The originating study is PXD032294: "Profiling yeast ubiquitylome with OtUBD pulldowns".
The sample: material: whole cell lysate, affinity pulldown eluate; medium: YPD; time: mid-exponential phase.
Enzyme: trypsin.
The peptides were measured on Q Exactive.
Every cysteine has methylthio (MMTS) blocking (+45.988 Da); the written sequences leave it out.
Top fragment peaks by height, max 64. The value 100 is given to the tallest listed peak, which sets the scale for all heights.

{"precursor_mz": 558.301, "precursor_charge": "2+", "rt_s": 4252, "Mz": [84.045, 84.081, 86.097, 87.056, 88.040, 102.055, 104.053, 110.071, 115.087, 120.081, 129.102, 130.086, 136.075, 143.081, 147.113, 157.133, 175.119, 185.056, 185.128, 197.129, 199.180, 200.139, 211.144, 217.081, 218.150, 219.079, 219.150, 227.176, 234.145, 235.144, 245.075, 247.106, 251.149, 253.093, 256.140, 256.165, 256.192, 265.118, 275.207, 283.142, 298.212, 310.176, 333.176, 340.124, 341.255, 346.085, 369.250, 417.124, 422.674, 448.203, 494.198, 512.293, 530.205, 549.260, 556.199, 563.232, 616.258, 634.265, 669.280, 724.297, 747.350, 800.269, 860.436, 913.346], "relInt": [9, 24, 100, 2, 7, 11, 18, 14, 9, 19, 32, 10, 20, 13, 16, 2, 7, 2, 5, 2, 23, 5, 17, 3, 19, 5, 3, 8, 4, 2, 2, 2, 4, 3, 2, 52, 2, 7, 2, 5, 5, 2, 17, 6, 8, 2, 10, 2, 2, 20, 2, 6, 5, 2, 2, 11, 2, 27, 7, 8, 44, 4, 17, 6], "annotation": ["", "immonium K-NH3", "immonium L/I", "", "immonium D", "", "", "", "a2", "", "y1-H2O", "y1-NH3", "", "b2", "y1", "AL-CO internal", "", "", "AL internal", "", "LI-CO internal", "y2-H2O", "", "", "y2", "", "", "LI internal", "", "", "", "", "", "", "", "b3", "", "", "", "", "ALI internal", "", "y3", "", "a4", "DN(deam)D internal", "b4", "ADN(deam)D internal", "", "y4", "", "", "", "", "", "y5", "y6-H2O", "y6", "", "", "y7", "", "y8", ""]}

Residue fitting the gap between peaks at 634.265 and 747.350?
The residue mass of leucine or isoleucine (L/I) is 113.084, which matches the gap of 113.085.

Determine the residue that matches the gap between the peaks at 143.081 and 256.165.
That is a gap of 113.084, so it matches leucine or isoleucine (L/I) (residue mass 113.084).

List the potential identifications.
AALILADN(deam)DAK
Match probability: 0.99

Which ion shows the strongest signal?
The peak at m/z 86.097 is the ion immonium L/I, which here means the immonium ion of leucine or isoleucine.